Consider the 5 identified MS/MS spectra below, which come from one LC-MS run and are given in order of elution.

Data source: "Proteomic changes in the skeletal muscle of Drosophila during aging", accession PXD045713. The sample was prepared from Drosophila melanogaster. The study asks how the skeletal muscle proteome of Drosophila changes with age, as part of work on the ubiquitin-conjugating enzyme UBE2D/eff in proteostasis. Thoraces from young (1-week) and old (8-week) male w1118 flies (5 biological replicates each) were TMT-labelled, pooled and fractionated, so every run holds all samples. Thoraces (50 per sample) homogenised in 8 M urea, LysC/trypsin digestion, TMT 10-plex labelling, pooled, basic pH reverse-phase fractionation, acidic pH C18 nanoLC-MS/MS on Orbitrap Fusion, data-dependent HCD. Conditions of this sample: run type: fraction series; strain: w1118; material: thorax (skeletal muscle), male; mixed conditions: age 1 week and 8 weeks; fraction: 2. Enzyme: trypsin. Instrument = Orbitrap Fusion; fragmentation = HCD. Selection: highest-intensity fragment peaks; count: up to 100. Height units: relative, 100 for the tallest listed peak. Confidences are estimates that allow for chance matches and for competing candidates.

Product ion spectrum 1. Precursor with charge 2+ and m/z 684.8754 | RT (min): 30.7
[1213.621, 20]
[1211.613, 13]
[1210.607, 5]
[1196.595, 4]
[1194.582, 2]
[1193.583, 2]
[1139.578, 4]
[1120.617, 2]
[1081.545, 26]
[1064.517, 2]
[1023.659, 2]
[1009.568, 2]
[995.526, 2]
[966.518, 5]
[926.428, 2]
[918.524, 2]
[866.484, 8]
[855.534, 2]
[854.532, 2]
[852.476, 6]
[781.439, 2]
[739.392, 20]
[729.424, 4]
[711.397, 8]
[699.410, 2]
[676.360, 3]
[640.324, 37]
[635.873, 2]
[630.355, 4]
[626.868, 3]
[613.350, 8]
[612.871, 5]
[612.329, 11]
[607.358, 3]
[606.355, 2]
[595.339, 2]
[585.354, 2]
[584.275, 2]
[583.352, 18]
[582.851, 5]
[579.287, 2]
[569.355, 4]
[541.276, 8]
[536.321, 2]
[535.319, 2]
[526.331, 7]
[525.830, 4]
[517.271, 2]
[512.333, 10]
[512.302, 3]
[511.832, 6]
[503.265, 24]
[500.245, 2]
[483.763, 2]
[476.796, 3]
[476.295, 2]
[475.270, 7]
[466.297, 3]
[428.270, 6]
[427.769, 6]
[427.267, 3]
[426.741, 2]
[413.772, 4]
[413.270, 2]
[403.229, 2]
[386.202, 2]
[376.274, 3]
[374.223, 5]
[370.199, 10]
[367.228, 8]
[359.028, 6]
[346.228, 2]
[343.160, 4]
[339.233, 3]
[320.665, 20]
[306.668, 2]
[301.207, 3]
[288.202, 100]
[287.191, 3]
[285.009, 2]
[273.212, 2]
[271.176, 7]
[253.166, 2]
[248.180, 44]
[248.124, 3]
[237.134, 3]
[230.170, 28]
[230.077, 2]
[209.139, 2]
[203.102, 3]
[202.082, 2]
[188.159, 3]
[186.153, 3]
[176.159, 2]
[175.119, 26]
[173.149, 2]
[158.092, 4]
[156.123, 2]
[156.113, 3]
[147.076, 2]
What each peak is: y1 +R (175.119), y2 +I (288.202), y3 +D (403.229), y4 +N (517.271), y5 +I (630.355), y6 +V (729.424), y7 +H (866.484), y8 +E (995.526), b1 +(tmt)-G (287.191), b2 +S (374.223), b3 +E (503.265), b4 +H (640.324), b5 +V (739.392), b5++ (370.199), b6 +I (852.476), b6++ (426.741), b7 +N (966.518), b7++ (483.763), b8 +D (1081.545), b8++ (541.276), y1-NH3 (158.092), y2-NH3 (271.176), y3-NH3 (386.202), y4-NH3 (500.245), b8-NH3 (1064.517), a2 (346.228), a3 (475.270), a4 (612.329), a5 (711.397), precursor-NH3++ (676.360), int. ND-CO (202.082), int. HV-CO (209.139), int. ND (230.077), int. HV (237.134), int. IND (343.160), tag ion (230.170)
Proposed peptides:
#1 (tmt)-GSEHVINDIR	0.99

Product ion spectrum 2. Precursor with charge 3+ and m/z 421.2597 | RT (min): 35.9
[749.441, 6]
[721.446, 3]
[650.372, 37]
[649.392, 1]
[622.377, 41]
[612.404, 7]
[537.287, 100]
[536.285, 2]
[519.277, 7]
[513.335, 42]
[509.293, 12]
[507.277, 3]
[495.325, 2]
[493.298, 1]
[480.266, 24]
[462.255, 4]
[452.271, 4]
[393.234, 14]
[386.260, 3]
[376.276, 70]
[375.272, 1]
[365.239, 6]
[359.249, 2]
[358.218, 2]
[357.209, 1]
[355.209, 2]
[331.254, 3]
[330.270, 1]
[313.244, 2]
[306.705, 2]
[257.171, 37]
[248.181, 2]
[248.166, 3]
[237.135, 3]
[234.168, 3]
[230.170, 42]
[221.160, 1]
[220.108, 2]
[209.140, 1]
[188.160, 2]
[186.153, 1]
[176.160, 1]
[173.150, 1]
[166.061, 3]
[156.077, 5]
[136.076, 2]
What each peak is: y1 +K(tmt) (376.276), y2 +H (513.335), y2++ (257.171), y3 +V (612.404), y3++ (306.705), b1 +(tmt)-Y (393.234), b2 +S (480.266), b3 +G (537.287), b4 +I (650.372), b5 +V (749.441), y1-NH3 (359.249), y2-H2O (495.325), b2-H2O (462.255), b3-H2O (519.277), a1 (365.239), a2 (452.271), a3 (509.293), a4 (622.377), a5 (721.446), int. VH-CO (209.140), int. VH (237.135), imm Y (136.076), tag ion (230.170)
Proposed peptides:
#1 (tmt)-YSGIVHK(tmt)	0.99

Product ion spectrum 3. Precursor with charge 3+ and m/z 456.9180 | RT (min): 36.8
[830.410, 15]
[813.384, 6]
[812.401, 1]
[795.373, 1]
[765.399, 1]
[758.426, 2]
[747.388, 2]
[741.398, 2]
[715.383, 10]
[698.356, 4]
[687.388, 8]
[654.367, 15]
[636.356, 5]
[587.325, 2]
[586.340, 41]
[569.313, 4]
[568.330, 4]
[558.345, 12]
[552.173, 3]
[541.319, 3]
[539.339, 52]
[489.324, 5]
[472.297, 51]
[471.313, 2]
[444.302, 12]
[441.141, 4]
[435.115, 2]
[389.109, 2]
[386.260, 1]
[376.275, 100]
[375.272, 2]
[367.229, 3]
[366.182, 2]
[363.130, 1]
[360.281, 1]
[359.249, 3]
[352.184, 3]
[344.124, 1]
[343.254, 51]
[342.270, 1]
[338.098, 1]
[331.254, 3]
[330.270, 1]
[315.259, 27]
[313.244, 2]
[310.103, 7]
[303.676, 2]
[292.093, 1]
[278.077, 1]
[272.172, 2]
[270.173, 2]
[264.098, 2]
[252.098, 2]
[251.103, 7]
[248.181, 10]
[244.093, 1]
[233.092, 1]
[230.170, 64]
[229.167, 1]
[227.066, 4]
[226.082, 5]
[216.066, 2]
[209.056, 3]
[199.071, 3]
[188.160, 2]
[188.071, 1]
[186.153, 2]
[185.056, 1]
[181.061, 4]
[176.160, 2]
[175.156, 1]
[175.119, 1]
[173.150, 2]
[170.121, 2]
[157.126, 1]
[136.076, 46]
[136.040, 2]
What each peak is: y1 +K(tmt) (376.275), y2 +Y (539.339), y2++ (270.173), y3 +D (654.367), b1 +(tmt)-I (343.254), b2 +E (472.297), b3 +N (586.340), b4 +E (715.383), b5 +D (830.410), y1-NH3 (359.249), y3-H2O (636.356), y4-H2O (765.399), b3-H2O (568.330), b3-NH3 (569.313), b4-NH3 (698.356), b5-H2O (812.401), b5-NH3 (813.384), a1 (315.259), a2 (444.302), a3 (558.345), a4 (687.388), int. EN-H2O (226.082), int. EN (244.093), imm Y (136.076), tag ion (230.170)
Proposed peptides:
#1 (tmt)-IENEDYK(tmt)	0.98

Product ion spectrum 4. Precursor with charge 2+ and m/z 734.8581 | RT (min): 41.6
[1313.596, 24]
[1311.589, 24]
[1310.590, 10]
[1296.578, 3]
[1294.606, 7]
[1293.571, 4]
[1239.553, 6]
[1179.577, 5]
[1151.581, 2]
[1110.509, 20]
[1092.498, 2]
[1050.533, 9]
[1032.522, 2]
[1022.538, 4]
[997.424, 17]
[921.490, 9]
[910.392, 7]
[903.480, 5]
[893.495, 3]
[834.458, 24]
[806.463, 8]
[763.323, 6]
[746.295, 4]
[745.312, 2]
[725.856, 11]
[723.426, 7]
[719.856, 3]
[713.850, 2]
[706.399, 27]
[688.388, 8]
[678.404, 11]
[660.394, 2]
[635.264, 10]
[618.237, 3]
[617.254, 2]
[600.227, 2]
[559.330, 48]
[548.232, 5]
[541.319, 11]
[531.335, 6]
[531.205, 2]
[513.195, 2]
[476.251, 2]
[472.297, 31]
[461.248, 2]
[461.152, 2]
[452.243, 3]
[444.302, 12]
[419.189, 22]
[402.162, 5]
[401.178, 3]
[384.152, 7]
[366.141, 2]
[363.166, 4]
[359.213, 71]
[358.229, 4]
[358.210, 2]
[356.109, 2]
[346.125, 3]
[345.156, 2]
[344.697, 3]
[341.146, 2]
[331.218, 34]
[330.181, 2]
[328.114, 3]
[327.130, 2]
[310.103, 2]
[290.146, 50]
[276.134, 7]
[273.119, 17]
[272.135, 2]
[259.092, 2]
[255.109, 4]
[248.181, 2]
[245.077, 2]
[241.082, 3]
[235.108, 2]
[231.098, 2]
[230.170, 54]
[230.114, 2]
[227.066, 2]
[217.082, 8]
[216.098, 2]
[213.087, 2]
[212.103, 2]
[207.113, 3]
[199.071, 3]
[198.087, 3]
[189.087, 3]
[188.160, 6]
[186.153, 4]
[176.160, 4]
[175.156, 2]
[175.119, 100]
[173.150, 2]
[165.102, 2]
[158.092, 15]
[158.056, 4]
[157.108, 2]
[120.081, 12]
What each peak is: y1 +R (175.119), y2 +D (290.146), y3 +E (419.189), y4 +E (548.232), y5 +S (635.264), y6 +Q (763.323), y7 +F (910.392), y8 +S (997.424), y9 +L (1110.509), b1 +(tmt)-E (359.213), b2 +L (472.297), b3 +S (559.330), b4 +F (706.399), b5 +Q (834.458), b6 +S (921.490), b7 +E (1050.533), b8 +E (1179.577), b9 +D (1294.606), y1-H2O (157.108), y1-NH3 (158.092), y2-H2O (272.135), y2-NH3 (273.119), y3-H2O (401.178), y3-NH3 (402.162), y4-NH3 (531.205), y5-H2O (617.254), y5-NH3 (618.237), y6-H2O (745.312), y6-NH3 (746.295), y9-H2O (1092.498), b3-H2O (541.319), b4-H2O (688.388), b6-H2O (903.480), b7-H2O (1032.522), a1 (331.218), a2 (444.302), a3 (531.335), a4 (678.404), a5 (806.463), a6 (893.495), a7 (1022.538), a8 (1151.581), precursor-H2O++ (725.856), int. SE-CO (189.087), int. QS-H2O (198.087), int. SE-H2O (199.071), int. SF-CO (207.113), int. QS (216.098), int. SE (217.082), int. ED-H2O (227.066), int. EE-CO (231.098), int. SF (235.108), int. EE-H2O (241.082), int. ED (245.077), int. EE (259.092), int. FQ (276.134), int. SEE-H2O (328.114), int. SFQ-H2O (345.156), int. SEE (346.125), int. SFQ (363.166), int. SEED (461.152), int. LSFQ (476.251), imm F (120.081), tag ion (230.170)
Proposed peptides:
#1 (tmt)-ELSFQSEEDR	0.99

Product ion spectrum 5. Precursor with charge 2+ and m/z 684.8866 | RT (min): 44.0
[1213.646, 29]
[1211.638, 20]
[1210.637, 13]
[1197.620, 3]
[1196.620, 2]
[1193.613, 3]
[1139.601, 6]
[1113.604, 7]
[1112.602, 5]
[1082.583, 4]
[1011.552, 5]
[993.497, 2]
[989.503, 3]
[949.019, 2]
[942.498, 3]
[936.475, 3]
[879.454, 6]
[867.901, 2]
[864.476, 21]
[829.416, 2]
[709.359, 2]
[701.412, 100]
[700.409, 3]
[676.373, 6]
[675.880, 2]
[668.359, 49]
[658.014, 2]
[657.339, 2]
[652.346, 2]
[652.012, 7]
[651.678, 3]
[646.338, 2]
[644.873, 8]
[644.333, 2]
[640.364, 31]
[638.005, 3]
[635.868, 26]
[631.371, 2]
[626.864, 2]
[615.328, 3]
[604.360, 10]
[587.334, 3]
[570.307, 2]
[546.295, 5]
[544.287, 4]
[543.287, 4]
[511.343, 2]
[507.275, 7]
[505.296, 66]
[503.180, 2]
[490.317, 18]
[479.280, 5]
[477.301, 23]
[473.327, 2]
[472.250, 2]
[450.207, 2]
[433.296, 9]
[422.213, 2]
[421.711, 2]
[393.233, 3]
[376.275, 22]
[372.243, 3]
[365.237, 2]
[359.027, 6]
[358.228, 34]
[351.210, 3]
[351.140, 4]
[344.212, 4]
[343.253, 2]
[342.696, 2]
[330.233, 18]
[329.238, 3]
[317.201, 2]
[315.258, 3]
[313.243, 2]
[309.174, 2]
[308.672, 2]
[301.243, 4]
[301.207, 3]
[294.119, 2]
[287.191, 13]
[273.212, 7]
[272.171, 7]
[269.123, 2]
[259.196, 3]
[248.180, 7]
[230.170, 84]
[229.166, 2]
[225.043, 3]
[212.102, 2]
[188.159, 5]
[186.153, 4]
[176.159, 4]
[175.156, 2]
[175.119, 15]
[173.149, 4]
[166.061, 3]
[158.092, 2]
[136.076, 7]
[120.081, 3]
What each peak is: y1 +K(tmt) (376.275), y2 +G (433.296), y3 +G (490.317), y4 +N (604.360), y5 +P (701.412), y5++ (351.210), y6 +Y (864.476), y7 +F (1011.552), y8 +A (1082.583), b1 +(tmt)-G (287.191), b2 +A (358.228), b3 +F (505.296), b4 +Y (668.359), b6 +PN (879.454), b7 +G (936.475), b8 +G (993.497), y4-NH3 (587.334), y5-NH3++ (342.696), a1 (259.196), a2 (330.233), a3 (477.301), a4 (640.364), precursor-H2O++ (675.880), precursor-NH3++ (676.373), int. PN (212.102), int. PNG (269.123), imm F (120.081), imm Y (136.076), tag ion (230.170)
Proposed peptides:
#1 (tmt)-GAFYPNGGK(tmt)	0.99